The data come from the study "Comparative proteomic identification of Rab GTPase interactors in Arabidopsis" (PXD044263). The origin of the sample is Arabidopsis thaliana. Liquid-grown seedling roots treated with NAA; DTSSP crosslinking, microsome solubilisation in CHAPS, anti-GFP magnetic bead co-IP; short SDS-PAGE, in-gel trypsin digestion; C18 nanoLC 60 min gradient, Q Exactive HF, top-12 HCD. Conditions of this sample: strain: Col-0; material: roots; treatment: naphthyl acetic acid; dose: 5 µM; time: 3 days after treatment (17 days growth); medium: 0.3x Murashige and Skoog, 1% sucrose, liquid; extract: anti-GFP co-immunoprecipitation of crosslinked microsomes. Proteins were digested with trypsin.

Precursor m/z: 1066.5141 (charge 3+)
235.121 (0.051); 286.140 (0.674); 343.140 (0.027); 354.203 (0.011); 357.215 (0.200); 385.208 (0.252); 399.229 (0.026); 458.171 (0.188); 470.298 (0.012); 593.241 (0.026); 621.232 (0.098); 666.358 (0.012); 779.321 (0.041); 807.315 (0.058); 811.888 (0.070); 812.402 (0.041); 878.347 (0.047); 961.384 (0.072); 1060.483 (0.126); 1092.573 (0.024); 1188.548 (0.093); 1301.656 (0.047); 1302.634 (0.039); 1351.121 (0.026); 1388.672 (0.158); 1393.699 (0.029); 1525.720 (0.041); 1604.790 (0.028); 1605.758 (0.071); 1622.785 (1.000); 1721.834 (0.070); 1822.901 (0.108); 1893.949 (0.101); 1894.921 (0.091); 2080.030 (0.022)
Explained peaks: int PH (235.121), b3 (286.140), a4 (357.215), b4 (385.208), int PNMD (458.171), int PNMDY (621.232), y6 (666.358), int PNMDYW (807.315), y14^2 (811.888), y9 (1060.483), y10 (1188.548), y11 (1301.656), y12 (1388.672), y13 (1525.720), y14-18 (1604.790), y14-17 (1605.758), y14 (1622.785), y15 (1721.834), y16 (1822.901), y17 (1893.949), y18 (2080.030)
Peptide call: GIDVIPNMDYWATVPHSIQSC[Carbamidomethyl]FGSLFSR (prob. 90%)
Calculated monoisotopic mass: 3196.5110 Da
Explained intensity: 87%
Observed mass: 3196.520 Da